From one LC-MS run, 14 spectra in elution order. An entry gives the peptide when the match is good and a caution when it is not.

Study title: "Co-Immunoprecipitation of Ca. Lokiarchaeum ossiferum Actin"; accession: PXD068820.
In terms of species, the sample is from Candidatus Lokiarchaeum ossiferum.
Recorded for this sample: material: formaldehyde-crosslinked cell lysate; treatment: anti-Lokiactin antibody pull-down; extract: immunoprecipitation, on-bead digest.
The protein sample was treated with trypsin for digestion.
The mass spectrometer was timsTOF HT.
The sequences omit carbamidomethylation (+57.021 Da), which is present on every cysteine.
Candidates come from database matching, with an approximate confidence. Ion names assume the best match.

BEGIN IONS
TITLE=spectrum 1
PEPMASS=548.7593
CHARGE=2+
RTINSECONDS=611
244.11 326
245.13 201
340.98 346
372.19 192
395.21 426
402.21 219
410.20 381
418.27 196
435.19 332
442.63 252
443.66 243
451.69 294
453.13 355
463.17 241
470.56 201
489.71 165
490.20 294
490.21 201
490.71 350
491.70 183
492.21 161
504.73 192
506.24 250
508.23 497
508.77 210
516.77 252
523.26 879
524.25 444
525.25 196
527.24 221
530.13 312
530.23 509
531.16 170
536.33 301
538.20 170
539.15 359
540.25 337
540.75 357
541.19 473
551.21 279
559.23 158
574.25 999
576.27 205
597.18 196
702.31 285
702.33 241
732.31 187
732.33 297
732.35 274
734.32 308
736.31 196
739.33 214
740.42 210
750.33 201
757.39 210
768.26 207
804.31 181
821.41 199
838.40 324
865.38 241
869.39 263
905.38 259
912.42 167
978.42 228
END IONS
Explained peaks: b3 372.19 | y3 395.21 | y4-NH3 506.24 | y4 523.26 | precursor-NH3(2+) 540.25 | precursor-NH3(2+) iso1 540.75 | b5 574.25 | b6 702.31 | b7 865.38 | b8-NH3 905.38
Ranked matches: {"TNRSDQYGR": "95%"}
Backbone bonds with an ion: 4 of 8 | Order taken from the database: T1-R3, S4-D5, G8-R9

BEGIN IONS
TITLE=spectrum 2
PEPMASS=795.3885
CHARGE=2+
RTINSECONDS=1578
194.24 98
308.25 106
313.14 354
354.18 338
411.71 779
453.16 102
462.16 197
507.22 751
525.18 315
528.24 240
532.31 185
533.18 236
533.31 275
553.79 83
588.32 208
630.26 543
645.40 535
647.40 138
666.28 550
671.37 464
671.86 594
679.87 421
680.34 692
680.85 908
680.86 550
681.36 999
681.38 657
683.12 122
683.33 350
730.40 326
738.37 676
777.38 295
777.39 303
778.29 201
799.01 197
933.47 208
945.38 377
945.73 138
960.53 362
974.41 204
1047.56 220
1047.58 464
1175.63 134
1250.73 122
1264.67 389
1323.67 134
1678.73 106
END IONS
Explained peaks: y5 532.31 | y11(2+) 588.32 | y6 645.40 | y13-NH3(2+) 671.86 | b9 945.38 | y9 960.53 | y10 1047.56 | y11 1175.63
Ranked matches: {"DDPSQSTN[Deamidated]VLGEAKK": "65%", "other": "35%"}

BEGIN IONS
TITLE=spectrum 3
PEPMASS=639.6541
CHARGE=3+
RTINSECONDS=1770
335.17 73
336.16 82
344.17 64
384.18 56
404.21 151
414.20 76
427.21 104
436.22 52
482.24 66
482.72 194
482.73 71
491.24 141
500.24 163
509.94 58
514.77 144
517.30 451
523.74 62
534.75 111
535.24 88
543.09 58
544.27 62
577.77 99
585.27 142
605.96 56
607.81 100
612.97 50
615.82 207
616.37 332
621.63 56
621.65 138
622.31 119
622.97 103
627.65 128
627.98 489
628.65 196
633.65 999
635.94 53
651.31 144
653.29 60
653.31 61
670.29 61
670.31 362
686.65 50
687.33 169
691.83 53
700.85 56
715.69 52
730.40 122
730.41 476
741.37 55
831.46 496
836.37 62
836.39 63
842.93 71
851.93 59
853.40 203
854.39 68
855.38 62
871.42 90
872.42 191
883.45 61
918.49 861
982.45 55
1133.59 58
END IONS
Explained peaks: b6-H2O(2+) 335.17 | b6(2+) 344.17 | b7-NH3(2+) 384.18 | y4 404.21 | b8-H2O(2+) 427.21 | b9-H2O(2+) 491.24 | b9(2+) 500.24 | y10-H2O(2+) 514.77 | y5 517.30 | b10-H2O(2+) 534.75 | b10-NH3(2+) 535.24 | b11-H2O(2+) 585.27 | y12(2+) 615.82 | y6 616.37 | precursor-H2O(3+) 633.65 | b12(2+) 651.31 | b6-NH3 670.31 | b6 687.33 | b13-H2O(2+) 691.83 | b13(2+) 700.85 | y7 730.41 | y8 831.46 | y16-NH3(2+) 842.93 | b8-H2O 853.40 | b8-NH3 854.39 | b8 871.42 | y9 918.49 | b9-NH3 982.45 | y11 1133.59
Ranked matches: {"QSLKDDPSQSTNVLGEAK": "99%"}
Backbone bonds with an ion: 9 of 17 | Order taken from the database: Q1-D6, G15-K18

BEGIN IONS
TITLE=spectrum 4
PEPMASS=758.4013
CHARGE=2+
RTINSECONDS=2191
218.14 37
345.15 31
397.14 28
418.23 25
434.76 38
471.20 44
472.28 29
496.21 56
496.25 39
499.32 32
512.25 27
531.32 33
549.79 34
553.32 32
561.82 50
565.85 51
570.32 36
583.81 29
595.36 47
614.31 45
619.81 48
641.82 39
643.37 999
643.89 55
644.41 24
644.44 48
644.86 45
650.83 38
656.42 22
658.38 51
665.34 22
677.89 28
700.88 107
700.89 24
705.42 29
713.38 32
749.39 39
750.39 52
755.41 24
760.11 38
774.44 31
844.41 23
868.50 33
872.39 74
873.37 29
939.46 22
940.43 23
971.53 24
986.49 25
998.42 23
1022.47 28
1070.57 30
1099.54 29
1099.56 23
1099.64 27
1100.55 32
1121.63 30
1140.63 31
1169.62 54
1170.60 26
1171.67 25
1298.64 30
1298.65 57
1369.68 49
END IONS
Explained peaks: b4-H2O 397.14 | y4 418.23 | b5-H2O 496.21 | y5 531.32 | b10(2+) 549.79 | y12(2+) 643.37 | y6 644.41 | y13(2+) 700.89 | precursor-H2O(2+) 749.39 | a8 844.41 | b8 872.39 | b11 1169.62 | y11-NH3 1171.67 | b12 1298.65 | b13 1369.68
Ranked matches: {"DDPSVSK[Methyl]EILAEAK": "55%", "DDPSVSKE[Methyl]ILAEAK": "35%"}
The site of the modification is ambiguous.

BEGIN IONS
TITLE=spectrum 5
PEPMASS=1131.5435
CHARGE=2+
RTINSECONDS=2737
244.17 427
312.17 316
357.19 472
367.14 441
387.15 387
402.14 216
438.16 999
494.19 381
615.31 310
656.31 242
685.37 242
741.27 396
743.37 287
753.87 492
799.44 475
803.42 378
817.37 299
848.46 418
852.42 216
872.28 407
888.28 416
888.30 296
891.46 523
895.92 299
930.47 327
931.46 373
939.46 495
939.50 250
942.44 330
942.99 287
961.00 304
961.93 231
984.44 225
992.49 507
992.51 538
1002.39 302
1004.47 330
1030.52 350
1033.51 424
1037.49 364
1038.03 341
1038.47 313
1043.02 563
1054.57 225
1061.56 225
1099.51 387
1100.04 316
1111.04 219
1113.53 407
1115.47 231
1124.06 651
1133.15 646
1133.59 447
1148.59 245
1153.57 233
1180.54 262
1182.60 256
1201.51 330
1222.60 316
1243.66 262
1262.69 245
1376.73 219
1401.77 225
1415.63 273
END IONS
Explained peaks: y4 438.16 | y7 741.27 | b8 848.46 | y8 888.30 | b18-H2O(2+) 939.46 | b20-H2O(2+) 1033.51 | y19(2+) 1037.49 | b10 1061.56 | b11 1148.59 | y11 1201.51 | b12-H2O 1243.66
Ranked matches: {"STGKPTLYNVSLIM[Oxidation]SDTASTC": "80%", "other": "20%"}

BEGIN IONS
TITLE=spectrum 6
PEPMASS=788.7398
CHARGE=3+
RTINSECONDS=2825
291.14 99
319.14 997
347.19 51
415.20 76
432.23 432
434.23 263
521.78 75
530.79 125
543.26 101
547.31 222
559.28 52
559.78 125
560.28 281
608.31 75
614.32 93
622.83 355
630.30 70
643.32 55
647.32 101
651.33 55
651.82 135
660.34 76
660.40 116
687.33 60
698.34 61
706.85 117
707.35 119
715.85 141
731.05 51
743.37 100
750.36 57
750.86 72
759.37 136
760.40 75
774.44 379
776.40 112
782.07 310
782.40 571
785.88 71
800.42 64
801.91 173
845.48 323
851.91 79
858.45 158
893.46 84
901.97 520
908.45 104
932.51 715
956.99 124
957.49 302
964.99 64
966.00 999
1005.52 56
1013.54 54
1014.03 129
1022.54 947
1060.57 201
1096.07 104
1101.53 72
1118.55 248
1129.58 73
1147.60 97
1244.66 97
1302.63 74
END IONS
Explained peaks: nothing assigned
Ranked matches: no reliable match

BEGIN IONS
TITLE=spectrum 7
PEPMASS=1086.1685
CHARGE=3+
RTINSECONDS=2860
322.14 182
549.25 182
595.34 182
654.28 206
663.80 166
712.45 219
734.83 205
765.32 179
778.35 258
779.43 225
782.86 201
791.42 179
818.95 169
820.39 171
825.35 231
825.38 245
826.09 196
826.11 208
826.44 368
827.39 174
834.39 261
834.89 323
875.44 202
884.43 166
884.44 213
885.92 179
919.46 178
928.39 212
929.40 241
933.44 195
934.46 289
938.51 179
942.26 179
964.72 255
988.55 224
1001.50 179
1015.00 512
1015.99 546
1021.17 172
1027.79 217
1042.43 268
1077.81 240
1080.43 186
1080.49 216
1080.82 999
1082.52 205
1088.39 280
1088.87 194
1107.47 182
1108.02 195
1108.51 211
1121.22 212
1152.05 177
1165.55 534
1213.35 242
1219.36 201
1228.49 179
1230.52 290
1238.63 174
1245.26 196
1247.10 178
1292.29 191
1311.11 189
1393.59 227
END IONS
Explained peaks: b13-H2O(2+) 654.28 | y6 765.32 | b17-H2O(2+) 825.38 | b17(2+) 834.39 | b17(2+) iso1 834.89 | y7 928.39 | y7 iso1 929.40 | b19(2+) 933.44 | b20(2+) 1015.00 | y8 1042.43 | precursor-NH3(3+) 1080.49 | b21(2+) 1108.02 | y9 1228.49
Ranked matches: {"LTAHHCGMGTASTAASIVVYWNYQNSTCR": "60%", "other": "40%"}

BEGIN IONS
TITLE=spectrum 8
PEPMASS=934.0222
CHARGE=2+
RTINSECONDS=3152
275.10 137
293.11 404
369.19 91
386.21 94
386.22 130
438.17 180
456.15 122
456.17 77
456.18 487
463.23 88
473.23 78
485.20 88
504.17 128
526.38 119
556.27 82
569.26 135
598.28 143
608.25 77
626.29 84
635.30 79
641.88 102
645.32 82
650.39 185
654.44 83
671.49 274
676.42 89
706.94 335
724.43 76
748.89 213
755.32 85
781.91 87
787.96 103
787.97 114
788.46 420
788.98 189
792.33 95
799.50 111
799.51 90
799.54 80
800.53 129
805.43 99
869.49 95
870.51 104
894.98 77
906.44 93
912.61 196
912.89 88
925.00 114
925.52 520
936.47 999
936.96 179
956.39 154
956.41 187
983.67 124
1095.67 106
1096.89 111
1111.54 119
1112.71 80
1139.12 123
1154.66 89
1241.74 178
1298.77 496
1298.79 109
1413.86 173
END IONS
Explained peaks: b2-H2O 275.10 | b2 293.11 | b3-H2O 438.17 | b3 456.18 | b4 569.26 | a5 598.28 | b5 626.29 | y6 671.49 | b6 755.32 | y14(2+) 787.96 | y7 799.54 | y15(2+) 869.49 | y8 912.61 | precursor-H2O(2+) 925.00 | precursor-NH3(2+) 925.52 | y9 983.67 | y10-NH3 1095.67 | y10 1112.71 | y11 1241.74 | y12 1298.77
Ranked matches: {"EYYIGEEALQLK[Methyl]GVLK": "75%", "EYYIGEEALQLKGVLK[Methyl]": "5%", "other": "20%"}
The site of the modification is ambiguous.

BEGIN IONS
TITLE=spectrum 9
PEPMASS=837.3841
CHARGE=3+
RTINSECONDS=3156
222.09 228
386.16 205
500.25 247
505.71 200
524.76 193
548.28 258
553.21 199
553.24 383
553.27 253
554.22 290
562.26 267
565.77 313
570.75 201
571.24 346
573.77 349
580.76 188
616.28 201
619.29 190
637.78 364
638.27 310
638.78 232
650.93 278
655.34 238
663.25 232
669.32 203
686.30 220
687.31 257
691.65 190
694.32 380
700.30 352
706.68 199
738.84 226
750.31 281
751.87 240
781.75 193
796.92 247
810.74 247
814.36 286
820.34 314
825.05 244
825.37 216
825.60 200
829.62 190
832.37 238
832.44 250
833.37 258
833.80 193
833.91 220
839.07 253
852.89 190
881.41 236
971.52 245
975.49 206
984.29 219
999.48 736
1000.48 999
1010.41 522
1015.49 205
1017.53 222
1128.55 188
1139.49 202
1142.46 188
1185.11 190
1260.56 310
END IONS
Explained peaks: nothing assigned
Ranked matches: unidentified

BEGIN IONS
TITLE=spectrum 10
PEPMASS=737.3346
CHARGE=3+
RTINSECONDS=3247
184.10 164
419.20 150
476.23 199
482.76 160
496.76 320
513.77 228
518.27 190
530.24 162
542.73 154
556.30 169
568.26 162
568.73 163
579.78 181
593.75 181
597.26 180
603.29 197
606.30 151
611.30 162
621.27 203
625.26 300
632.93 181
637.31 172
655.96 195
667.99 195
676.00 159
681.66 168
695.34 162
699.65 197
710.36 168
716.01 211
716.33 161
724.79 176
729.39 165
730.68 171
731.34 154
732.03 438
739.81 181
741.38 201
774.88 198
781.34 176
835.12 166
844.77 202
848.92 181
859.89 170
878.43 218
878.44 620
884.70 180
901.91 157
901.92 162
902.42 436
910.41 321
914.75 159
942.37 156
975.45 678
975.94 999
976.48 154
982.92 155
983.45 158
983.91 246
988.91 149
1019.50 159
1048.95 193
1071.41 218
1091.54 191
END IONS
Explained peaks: nothing assigned
Ranked matches: unknown

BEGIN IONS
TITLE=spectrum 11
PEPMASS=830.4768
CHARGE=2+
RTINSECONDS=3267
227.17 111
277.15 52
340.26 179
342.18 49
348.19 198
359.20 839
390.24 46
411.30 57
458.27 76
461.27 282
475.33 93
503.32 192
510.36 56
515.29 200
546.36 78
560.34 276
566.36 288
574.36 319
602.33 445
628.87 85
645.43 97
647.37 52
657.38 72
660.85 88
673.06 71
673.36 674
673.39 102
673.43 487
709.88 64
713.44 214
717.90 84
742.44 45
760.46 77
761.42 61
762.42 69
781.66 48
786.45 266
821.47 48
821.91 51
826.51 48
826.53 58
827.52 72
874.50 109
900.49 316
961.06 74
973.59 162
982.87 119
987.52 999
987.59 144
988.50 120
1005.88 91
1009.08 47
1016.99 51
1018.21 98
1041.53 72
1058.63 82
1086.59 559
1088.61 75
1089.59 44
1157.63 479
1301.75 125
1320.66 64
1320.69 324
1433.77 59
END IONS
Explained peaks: y3-NH3 342.18 | y3 359.20 | int. LIY 390.24 | y4 458.27 | y5 515.29 | y6 602.33 | b6-NH3 657.38 | y7 673.36 | b7 761.42 | y8 786.45 | precursor-H2O(2+) 821.47 | b8 874.50 | b9 987.59 | b10 1058.63 | b13 1301.75
Ranked matches: {"GLIYRASLLASGVPSR": "40%", "other": "60%"}

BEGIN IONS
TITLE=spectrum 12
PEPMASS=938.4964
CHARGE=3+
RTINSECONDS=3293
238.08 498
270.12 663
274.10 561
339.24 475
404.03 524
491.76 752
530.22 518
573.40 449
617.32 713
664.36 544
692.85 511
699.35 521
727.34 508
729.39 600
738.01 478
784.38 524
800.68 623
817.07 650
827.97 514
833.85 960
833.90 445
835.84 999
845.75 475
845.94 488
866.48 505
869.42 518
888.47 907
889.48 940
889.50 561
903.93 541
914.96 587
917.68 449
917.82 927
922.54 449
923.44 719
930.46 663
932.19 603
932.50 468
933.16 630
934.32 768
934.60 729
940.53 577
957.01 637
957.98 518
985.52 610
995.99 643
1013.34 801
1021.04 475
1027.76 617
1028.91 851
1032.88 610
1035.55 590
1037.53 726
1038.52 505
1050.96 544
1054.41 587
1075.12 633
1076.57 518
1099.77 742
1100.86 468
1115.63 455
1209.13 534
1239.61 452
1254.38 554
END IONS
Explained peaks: nothing assigned
Ranked matches: no reliable match

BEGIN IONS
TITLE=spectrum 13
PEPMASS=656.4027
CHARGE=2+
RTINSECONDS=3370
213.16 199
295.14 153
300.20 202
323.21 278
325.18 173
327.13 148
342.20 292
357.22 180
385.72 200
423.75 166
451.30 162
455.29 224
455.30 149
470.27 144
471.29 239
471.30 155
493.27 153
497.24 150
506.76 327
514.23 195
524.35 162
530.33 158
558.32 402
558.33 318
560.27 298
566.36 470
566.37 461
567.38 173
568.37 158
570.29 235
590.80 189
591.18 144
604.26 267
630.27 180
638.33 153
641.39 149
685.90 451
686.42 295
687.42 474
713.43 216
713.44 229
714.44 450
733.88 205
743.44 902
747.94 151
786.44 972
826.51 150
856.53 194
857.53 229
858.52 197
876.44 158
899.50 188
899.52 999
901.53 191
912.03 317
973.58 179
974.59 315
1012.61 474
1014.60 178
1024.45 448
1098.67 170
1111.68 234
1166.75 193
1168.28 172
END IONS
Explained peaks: b2 213.16 | b3 342.20 | b4 455.29 | y4 530.33 | b5 568.37 | y6 686.42 | y6 iso1 687.42 | y7 743.44 | y8 856.53 | y8 iso1 857.53 | y10 1098.67
Ranked matches: {"IVELIGGVILER at M+1": "99%"}
Backbone bonds with an ion: 6 of 11 | Order taken from the database: I1-V2, G7-V8, I9-R12

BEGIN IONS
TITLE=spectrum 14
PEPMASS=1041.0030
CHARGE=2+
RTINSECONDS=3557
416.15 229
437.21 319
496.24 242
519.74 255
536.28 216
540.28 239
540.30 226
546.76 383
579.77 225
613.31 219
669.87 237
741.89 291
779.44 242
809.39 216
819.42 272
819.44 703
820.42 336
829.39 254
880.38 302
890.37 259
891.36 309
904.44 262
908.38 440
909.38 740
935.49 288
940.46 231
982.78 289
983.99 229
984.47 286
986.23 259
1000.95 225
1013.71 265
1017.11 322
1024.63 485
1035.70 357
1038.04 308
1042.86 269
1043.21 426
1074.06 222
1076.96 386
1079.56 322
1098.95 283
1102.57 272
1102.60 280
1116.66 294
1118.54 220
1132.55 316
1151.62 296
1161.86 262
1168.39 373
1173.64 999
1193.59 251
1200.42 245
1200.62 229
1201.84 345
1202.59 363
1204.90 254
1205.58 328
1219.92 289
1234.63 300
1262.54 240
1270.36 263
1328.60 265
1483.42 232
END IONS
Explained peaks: y3 437.21 | y4 536.28 | y7 819.44 | b8-H2O 890.37 | b8-NH3 891.36 | b8 908.38 | y18(2+) 983.99 | y11 1173.64
Ranked matches: {"NAWFAGNM[Oxidation]PASVPSVVFDR": "35%", "other": "65%"}